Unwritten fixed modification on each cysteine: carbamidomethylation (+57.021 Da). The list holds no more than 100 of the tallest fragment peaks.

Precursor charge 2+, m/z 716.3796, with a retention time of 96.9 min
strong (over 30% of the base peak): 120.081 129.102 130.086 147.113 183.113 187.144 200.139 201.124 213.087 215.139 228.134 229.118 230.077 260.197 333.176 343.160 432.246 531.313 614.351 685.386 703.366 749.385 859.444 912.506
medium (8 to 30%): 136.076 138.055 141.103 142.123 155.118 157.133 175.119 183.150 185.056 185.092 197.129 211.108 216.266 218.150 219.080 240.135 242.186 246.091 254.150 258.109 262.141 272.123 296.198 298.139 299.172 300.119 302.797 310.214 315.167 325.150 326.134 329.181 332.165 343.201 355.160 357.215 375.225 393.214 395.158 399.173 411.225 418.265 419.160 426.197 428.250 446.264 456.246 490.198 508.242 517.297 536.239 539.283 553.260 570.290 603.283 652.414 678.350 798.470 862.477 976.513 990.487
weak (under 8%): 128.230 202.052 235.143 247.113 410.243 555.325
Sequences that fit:
* LDNLNIAM[Oxidation]VGDLK [near certain, 99%]
Chemical formula: C61H106N16O21S | Calculated mass: 1430.7439 Da | Bonds covered: 11 of 12 | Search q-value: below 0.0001 | Protein: Aspartate carbamoyltransferase catalytic subunit (pyrB, B4F2M2) | Residues: 153-165
Fragment assignments: 147.113 -> y1 | 260.197 -> y2 | 375.225 -> y3 | 432.246 -> y4 | 531.313 -> y5 | 678.350 -> y6 | 749.385 -> y7 | 862.477 -> y8 | 976.513 -> y9 | 229.118 -> b2 | 343.160 -> b3 | 456.246 -> b4 | 570.290 -> b5 | 129.102 -> y1-H2O | 130.086 -> y1-NH3 | 242.186 -> y2-H2O | 357.215 -> y3-H2O | 614.351 -> y6-CH4SO | 685.386 -> y7-CH4SO | 798.470 -> y8-CH4SO | 211.108 -> b2-H2O | 325.150 -> b3-H2O | 326.134 -> b3-NH3 | 553.260 -> b5-NH3 | 201.124 -> a2 | 315.167 -> a3 | 428.250 -> a4 | 272.123 -> internal VGD | 299.172 -> internal NIA | 332.165 -> internal IAM[Oxidation] | 419.160 -> internal M[Oxidation]VGD
Likely interfering peptide: ITLNMGVGEAIADK/2 at m/z 716.38, with 215.139 -> b2 | 262.141 -> y2 | 333.176 -> y3 | 446.264 -> y4 | 517.297 -> y5 | 703.366 -> y7 | 990.487 -> y10

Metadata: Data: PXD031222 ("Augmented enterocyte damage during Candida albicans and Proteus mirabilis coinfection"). Species in the dataset: Candida albicans and Proteus mirabilis HI4320. Recorded for this sample: strain: HI4320; medium: KBM cell culture medium; treatment: none (unconditioned medium); time: 5 h. The proteins underwent trypsin digestion. Acquired on Q Exactive HF.